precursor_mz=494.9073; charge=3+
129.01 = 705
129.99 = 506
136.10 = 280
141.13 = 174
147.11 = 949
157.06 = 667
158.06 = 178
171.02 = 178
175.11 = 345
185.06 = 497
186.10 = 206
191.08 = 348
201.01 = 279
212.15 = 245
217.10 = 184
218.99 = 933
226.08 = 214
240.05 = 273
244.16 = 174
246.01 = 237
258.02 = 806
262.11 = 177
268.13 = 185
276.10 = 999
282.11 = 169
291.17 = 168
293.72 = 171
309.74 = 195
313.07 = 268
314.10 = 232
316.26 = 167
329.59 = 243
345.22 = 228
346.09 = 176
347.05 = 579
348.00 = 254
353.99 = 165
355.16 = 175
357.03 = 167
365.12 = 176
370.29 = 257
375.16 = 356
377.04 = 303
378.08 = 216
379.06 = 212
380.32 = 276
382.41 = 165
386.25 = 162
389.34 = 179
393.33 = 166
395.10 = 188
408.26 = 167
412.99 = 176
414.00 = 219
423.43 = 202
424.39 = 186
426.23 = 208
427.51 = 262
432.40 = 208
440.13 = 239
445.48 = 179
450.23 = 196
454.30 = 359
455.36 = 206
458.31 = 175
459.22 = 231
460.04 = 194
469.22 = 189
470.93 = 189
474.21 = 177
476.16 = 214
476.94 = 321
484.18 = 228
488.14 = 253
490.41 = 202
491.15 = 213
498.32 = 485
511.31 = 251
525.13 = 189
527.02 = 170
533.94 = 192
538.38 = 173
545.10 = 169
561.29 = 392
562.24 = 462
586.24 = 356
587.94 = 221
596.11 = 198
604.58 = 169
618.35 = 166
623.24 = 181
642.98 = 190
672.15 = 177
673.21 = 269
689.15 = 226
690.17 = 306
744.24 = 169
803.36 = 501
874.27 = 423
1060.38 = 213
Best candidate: S[Phospho]RVEQIEERTR
Probability correct: 99%
Modified residues: phosphorylation on S1
Elemental formula: C56H100N21O24P
Precursor mass error: +0.9 ppm
Intensity explained: 14%
Observed mass: 1481.700 Da
Explained peaks:
y2: 276.10
y1-H2O: 157.06
y6: 803.36
y4: 561.29
y1: 175.11
y5: 690.17
b3^2: 212.15
b2-H3PO4: 226.08
a3: 395.10

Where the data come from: The sample was obtained from Mus musculus. The instrument in this experiment was Orbitrap Fusion Lumos. Low-resolution MS/MS; allow 0.5 m/z on fragment masses.